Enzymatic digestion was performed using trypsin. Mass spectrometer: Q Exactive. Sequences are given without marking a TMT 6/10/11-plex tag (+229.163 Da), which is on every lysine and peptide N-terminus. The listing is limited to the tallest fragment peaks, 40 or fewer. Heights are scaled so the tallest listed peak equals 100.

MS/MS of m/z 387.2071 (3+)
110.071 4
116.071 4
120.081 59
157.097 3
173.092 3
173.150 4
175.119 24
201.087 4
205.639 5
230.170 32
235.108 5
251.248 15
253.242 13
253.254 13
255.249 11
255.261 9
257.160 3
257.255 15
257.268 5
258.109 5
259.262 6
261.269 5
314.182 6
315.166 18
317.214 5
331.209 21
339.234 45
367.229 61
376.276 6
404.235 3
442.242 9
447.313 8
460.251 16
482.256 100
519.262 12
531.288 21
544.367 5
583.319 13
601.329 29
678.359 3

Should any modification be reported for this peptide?
Negative.

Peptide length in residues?
It contains 8 residues.

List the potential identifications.
HDFAEGVR
Estimated probability: 0.99
Also possible: -

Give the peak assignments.
Imm-H at 110.071, Imm-F at 120.081, internal-GV at 157.097, internal-AE-CO at 173.092, y1 at 175.119, internal-AE at 201.087, whole tag at 230.170, y2-NH3 at 257.160, internal-AEG at 258.109, y3-NH3 at 314.182, b3 2+ at 315.166, y3 at 331.209, a1 at 339.234, b1 at 367.229, y4-H2O at 442.242, y4 at 460.251, b2 at 482.256, y5 at 531.288, a3 at 601.329, y6 at 678.359

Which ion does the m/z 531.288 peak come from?
The identity of the m/z 531.288 peak is y5: the last 5 residues (AEGVR), charge 1+.

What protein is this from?
3-hydroxyisobutyryl-CoA hydrolase (KIW84_070375, A0A9D4VHU9, Pisum sativum), residues 384 to 391; the same sequence is also encoded elsewhere (other genes: 1).